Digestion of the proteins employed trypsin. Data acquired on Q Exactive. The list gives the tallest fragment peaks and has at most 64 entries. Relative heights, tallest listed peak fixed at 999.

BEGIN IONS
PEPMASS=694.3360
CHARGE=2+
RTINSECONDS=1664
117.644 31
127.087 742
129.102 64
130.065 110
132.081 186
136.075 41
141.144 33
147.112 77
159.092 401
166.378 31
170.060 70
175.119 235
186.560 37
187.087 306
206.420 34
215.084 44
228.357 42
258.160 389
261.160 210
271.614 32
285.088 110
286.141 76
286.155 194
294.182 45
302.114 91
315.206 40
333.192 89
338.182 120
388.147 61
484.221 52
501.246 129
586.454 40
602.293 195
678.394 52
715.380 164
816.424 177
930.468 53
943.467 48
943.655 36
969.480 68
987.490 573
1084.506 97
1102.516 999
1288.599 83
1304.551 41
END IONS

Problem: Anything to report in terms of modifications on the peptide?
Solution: No reportable modification.

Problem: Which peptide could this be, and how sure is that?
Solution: VWDGNTLTYYR (secure, 99%)

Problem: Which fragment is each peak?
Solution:
136.075  immonium Y
159.092  immonium W
175.119  y_1+
258.160  a_2+
286.155  b_2+
302.114  internal WD
338.182  y_2+
388.147  internal DGNT
484.221  y_3-NH3+
501.246  y_3+
602.293  y_4+
715.380  y_5+
816.424  y_6+
930.468  y_7+
969.480  y_8-H2O+
987.490  y_8+
1084.506  y_9-H2O+
1102.516  y_9+
1288.599  y_10+

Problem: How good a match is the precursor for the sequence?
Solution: A theoretical m/z of 694.3357 puts the error at +0.5 ppm.